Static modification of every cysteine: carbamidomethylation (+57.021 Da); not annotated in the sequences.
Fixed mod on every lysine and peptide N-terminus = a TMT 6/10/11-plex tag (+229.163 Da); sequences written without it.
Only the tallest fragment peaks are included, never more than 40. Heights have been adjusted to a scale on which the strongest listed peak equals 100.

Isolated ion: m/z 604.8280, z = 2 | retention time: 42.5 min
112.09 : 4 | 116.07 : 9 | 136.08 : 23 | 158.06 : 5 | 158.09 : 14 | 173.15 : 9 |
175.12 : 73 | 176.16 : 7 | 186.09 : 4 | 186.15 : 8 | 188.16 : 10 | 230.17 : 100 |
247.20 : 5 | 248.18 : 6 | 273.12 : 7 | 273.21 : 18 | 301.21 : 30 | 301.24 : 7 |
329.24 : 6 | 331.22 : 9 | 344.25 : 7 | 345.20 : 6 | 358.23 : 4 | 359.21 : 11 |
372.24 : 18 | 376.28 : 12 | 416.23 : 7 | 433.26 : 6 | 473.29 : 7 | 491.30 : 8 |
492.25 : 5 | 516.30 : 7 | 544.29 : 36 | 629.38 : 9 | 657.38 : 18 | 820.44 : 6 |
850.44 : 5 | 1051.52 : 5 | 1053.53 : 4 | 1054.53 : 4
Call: EGQIYVDR
Estimated confidence: 0.99
Chemical formula: C50[13C]4H86N13[15N]O17
Monoisotopic mass: 1207.6400 Da
Mass error: +1.2 ppm
Share of listed intensity explained: 62%
Cleavages seen: 6 of 7
Source protein: Vacuolar proton pump subunit B (ATPVB, R1ESF0)
Position in protein: 350-357
Specificity: one end was not made by the enzyme
Residues the ladder does not order: V6-D7
Peak assignments:
mz,ion
175.12,y1
850.44,y7
359.21,b1
416.23,b2
544.29,b3
657.38,b4
820.44,b5
158.09,y1-NH3
273.12,y2-NH3
331.22,a1
516.30,a3
629.38,a4
186.09,internal GQ
112.09,imm. R-NH3
136.08,imm. Y
230.17,intact tag

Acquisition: In terms of species, the sample is from Emiliania huxleyi. Proteins were digested with trypsin. Acquisition details: instrument Q Exactive HF, fragmentation HCD.